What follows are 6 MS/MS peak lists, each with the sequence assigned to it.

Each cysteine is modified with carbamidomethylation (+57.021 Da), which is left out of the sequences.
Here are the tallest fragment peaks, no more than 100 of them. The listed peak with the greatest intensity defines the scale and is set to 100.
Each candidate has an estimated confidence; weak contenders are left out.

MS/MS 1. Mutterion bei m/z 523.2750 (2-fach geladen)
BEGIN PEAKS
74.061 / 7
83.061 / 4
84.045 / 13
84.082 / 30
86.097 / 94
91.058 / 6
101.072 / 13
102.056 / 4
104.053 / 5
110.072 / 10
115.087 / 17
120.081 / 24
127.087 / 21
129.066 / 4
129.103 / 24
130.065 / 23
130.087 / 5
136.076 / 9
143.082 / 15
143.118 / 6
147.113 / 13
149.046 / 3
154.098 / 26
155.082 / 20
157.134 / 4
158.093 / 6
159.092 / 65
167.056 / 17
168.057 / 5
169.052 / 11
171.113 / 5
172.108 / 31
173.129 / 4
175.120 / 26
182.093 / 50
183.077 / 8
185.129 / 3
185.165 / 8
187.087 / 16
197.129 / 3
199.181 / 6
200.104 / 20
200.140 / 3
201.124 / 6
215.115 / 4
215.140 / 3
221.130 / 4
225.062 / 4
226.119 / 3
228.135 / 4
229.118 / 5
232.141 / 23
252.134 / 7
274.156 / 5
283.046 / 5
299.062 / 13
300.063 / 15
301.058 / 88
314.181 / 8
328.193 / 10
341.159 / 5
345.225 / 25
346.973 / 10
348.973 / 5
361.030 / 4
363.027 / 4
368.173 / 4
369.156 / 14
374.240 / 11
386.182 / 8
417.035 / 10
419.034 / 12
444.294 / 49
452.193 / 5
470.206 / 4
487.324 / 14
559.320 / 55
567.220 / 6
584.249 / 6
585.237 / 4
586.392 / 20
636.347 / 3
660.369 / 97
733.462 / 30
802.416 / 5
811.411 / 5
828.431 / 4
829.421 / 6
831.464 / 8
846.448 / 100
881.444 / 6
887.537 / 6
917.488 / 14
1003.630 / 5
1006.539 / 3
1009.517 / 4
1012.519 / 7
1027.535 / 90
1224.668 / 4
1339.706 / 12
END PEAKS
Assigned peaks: Imm-T = 74.061, Imm-Q-17 = 84.045, Imm-L/I = 86.097, a1 = 101.072, internal-LG-28 = 143.118, y1-17 = 158.093, Imm-W = 159.092, internal-LG = 171.113, a2 = 172.108, y1 = 175.120, b2-18 = 182.093, b2-17 = 183.077, b2 = 200.104, y2-17 = 215.115, y2 = 232.141, y3 = 345.225, b3-18 = 368.173, b3-17 = 369.156, b3 = 386.182, y4 = 444.294, b4-17 = 470.206, y5 = 559.320, b5-18 = 584.249, b5-17 = 585.237, y6 = 660.369, y7-18 = 828.431, y7-17 = 829.421, y7 = 846.448, y8 = 917.488
Sequence: QAWTDVLGR
Reliability: 99%
Other contenders: none
Calculated monoisotopic mass: 1044.5352 Da
Precursor mass error: +0.2 ppm
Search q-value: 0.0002
Order taken from the database: none

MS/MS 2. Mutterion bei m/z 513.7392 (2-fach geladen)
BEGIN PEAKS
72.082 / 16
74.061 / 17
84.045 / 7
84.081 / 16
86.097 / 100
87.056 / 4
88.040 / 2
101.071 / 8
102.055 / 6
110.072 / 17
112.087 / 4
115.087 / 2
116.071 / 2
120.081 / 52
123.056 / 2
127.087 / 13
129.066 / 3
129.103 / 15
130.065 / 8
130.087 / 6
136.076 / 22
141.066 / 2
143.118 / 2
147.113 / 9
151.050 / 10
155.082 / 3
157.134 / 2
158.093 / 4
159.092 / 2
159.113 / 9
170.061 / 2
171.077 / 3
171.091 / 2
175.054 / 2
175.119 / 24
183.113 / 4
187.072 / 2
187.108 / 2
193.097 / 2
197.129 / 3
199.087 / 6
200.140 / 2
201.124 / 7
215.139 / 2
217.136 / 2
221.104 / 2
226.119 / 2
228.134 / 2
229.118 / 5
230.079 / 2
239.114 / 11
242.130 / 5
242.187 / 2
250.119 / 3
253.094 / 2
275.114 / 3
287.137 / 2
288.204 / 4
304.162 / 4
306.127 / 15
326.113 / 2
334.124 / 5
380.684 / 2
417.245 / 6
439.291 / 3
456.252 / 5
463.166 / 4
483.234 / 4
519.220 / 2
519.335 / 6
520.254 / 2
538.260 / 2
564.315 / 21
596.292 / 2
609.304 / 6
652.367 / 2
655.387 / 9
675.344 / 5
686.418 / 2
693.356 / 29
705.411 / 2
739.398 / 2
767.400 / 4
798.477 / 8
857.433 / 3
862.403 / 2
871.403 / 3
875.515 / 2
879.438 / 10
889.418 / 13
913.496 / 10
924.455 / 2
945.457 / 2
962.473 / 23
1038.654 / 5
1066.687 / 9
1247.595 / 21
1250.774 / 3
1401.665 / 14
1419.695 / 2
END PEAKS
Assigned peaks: Imm-E-18 = 84.045, Imm-L/I = 86.097, Imm-E = 102.055, Imm-R-17 = 112.087, Imm-F = 120.081, y1-17 = 158.093, Imm-W = 159.092, y1 = 175.119, y2-17 = 287.137, y2 = 304.162, a2 = 306.127, b2 = 334.124, y3 = 417.245, b3 = 463.166, y4 = 564.315, y5-18 = 675.344, y5 = 693.356, y6-17 = 862.403, y6 = 879.438
Sequence: M(ox)WEFLER
Reliability: 99%
Other contenders: none
Calculated monoisotopic mass: 1025.4641 Da
Precursor mass error: -0.2 ppm
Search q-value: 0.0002
Order taken from the database: none

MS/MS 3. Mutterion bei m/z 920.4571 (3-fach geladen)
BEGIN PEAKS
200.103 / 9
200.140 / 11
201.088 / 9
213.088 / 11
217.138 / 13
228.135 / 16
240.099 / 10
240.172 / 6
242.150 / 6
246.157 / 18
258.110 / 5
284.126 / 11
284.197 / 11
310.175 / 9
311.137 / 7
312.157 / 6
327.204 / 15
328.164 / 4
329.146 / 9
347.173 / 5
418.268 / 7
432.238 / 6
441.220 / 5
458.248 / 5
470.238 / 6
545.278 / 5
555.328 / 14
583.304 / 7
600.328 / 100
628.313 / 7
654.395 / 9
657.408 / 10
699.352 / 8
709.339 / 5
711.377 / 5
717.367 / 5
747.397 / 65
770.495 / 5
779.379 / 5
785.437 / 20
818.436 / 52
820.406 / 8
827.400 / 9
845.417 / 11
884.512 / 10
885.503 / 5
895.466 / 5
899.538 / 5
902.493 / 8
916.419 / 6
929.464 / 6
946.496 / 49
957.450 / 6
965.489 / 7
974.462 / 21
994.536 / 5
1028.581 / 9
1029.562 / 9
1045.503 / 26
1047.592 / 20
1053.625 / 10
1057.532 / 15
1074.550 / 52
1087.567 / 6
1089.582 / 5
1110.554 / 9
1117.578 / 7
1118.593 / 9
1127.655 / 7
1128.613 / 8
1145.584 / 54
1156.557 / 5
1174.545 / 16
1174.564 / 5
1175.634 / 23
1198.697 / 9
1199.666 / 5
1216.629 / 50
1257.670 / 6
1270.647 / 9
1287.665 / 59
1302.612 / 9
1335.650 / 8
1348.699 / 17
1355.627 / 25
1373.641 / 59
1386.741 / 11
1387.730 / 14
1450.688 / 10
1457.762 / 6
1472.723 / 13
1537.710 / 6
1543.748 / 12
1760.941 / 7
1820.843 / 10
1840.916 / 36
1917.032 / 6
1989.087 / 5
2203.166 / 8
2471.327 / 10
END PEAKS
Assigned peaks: internal-AQ = 200.103, a2 = 200.140, internal-EA = 201.088, b2 = 228.135, internal-QE-18 = 240.099, internal-AVA = 242.150, y2 = 246.157, internal-QE = 258.110, b3-17 = 310.175, internal-AQE-18 = 311.137, b3 = 327.204, internal-AQQ = 328.164, internal-AQE = 329.146, internal-QAF = 347.173, y3 = 432.238, b4-17 = 441.220, b4 = 458.248, b5 = 545.278, y5-17 = 583.304, y5 = 600.328, b6-18 = 628.313, b7-18 = 699.352, b7 = 717.367, y6 = 747.397, y7 = 818.436, b8 = 845.417, y8-17 = 929.464, y8 = 946.496, b9-17 = 957.450, b9 = 974.462, b10 = 1045.503, y20(2+) = 1057.532, y9 = 1074.550, y10 = 1145.584, b11 = 1174.545, y11 = 1216.629, y12-17 = 1270.647, y12 = 1287.665, b12 = 1302.612, b13-18 = 1355.627, b13 = 1373.641, y13 = 1386.741, y14 = 1457.762, b14 = 1472.723, b15 = 1543.748
Sequence: QVVMSTAQEAEQAVAAAQQAFPAWAR
Reliability: 99%
Other contenders: none
Calculated monoisotopic mass: 2758.3497 Da
Precursor mass error: -0.1 ppm
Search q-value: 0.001
Order taken from the database: Q1-V2, P22-A23, A25-R26

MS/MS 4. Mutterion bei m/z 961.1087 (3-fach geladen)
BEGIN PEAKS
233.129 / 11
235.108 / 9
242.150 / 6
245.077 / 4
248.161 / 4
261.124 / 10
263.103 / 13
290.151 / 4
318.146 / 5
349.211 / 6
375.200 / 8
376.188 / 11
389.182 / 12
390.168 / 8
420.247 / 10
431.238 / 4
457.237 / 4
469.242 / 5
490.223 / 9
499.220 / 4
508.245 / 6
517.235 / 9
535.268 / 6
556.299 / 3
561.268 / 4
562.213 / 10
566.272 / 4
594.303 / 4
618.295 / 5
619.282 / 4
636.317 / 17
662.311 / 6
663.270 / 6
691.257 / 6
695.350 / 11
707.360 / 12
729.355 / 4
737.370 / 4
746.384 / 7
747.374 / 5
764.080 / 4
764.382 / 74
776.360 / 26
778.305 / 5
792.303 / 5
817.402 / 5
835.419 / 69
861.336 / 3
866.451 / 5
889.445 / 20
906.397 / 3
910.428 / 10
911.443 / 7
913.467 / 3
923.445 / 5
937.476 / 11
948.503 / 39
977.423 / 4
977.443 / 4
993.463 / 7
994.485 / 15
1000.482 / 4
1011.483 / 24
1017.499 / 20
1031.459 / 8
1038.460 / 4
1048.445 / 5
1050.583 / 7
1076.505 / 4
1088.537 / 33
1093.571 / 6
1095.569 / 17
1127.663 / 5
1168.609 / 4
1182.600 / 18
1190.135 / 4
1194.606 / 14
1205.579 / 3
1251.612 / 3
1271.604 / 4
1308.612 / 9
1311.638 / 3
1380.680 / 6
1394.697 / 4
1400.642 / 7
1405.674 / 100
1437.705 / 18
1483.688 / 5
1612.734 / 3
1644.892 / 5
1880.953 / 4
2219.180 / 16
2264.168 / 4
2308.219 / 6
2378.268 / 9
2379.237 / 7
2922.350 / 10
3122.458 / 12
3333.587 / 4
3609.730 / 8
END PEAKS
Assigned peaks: internal-PGY = 318.146, y3 = 375.200, internal-PGYA = 389.182, y4 = 490.223, y5 = 561.268, y6 = 662.311, y7 = 776.360, y8 = 889.445, b9 = 906.397, b10 = 977.423, y9-17 = 1000.482, y9 = 1017.499, b11 = 1048.445, y10 = 1088.537, y11 = 1251.612, y12 = 1308.612, y13 = 1405.674, b17-18 = 1612.734
Sequence: SMTGNCAALAALADEPGYAQINTADAER
Reliability: 99%
Other contenders: none
Calculated monoisotopic mass: 2880.3018 Da
Precursor mass error: +0.8 ppm
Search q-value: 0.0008
Order taken from the database: S1-L9, L12-E15, A26-R28

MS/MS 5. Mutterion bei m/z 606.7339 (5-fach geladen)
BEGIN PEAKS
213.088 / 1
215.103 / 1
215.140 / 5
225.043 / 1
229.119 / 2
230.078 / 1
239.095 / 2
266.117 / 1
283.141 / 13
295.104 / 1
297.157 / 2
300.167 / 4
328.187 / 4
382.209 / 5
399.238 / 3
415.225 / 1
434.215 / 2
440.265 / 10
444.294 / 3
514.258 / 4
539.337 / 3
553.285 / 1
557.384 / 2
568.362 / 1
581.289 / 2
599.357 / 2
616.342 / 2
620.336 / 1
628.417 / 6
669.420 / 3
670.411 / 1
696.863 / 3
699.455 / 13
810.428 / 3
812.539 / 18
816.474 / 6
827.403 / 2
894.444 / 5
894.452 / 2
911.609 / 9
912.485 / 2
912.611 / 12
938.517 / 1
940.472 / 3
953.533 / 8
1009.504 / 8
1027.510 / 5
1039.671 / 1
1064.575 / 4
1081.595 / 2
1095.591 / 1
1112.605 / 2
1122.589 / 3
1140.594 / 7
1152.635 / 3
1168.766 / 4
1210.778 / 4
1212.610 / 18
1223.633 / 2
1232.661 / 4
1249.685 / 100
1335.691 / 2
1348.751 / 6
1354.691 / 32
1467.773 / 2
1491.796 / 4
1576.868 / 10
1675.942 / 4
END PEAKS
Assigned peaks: internal-VD = 215.103, b2 = 215.140, internal-DL = 229.119, internal-PAQ = 297.157, internal-NKG = 300.167, internal-LVD = 328.187, internal-VNKG = 399.238, internal-PAQH = 434.215, y4 = 440.265, y5 = 568.362, internal-PAQHF = 581.289, y11-18(2+) = 616.342, y7 = 816.474, b9 = 912.485, y17(2+) = 938.517, y8 = 953.533, y9-17 = 1064.575, y9 = 1081.595, y10 = 1152.635, b12-18 = 1223.633, y11-17 = 1232.661, y11 = 1249.685, y12 = 1348.751, y14 = 1576.868, y15 = 1675.942
Sequence: TLPSVNKGDELSLVDLVPAQHFTKPPAR
Reliability: 90%
Other contenders: none
Calculated monoisotopic mass: 3028.6346 Da
Precursor mass error: -0.5 ppm
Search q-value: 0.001
Order taken from the database: T1-L2, P3-D9, E10-L11, S12-L13, D15-L16, F22-T23, P25-R28

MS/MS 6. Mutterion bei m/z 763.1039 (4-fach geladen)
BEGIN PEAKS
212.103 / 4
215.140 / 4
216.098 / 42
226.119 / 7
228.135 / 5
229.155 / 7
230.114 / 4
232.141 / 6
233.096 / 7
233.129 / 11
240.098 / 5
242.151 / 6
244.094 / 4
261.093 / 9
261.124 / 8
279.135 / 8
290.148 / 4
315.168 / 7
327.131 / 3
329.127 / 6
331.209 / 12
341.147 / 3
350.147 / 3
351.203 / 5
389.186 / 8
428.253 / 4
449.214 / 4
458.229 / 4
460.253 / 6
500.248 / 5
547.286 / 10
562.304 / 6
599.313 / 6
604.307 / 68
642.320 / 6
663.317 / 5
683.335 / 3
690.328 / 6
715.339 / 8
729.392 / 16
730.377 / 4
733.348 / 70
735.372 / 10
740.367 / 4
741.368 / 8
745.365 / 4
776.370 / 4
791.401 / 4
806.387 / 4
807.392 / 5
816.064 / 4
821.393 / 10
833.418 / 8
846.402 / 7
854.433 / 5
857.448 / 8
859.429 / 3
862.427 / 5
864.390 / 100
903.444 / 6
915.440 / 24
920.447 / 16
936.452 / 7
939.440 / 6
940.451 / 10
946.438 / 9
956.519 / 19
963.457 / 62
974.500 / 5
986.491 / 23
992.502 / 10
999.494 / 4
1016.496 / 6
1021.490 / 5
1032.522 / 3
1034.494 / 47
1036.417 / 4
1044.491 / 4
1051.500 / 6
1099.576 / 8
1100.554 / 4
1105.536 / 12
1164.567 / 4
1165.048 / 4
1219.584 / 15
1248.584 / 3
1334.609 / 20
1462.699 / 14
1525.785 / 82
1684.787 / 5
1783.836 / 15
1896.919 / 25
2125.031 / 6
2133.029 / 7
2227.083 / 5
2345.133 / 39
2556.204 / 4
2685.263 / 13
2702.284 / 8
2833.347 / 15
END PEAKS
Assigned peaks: internal-QT-18 = 212.103, b2 = 216.098, internal-QT = 230.114, y2 = 232.141, internal-TM = 233.096, internal-AAV = 242.151, internal-ME = 261.093, b3-18 = 329.127, y3 = 331.209, internal-PDH = 350.147, internal-PDHV = 449.214, y4 = 460.253, y5 = 547.286, internal-PDHVL = 562.304, y6 = 604.307, y7-18 = 715.339, y7 = 733.348, y23(3+) = 816.064, y8 = 864.390, y18-17(2+) = 940.451, y9-17 = 946.438, y9 = 963.457, y10-18 = 1016.496, y10 = 1034.494, b9-18 = 1036.417, y11 = 1105.536, y12 = 1219.584, b11-18 = 1248.584, y13 = 1334.609, y14 = 1462.699, y17 = 1783.836, y18 = 1896.919, y20 = 2133.029, y22 = 2345.133, y24-18 = 2556.204, y25-18 = 2685.263
Sequence: NTMEQTPDHVLSAYKDNAAVMEGSEVGR
Reliability: 99%
Other contenders: none
Calculated monoisotopic mass: 3048.3917 Da
Precursor mass error: -1.7 ppm
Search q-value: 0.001
Order taken from the database: N1-T2, M3-Q5, P7-D8, H9-V10, S12-Y14, G27-R28

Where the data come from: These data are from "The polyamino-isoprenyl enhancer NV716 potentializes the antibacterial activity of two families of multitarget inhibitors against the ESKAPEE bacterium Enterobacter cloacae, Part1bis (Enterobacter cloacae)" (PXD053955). Organism(s): Enterobacter cloacae. Enzyme: trypsin. Mass spectrometer used: Q Exactive Plus. The peak lists were processed by MaxQuant, which moves fragments of known charge to their 1+ m/z.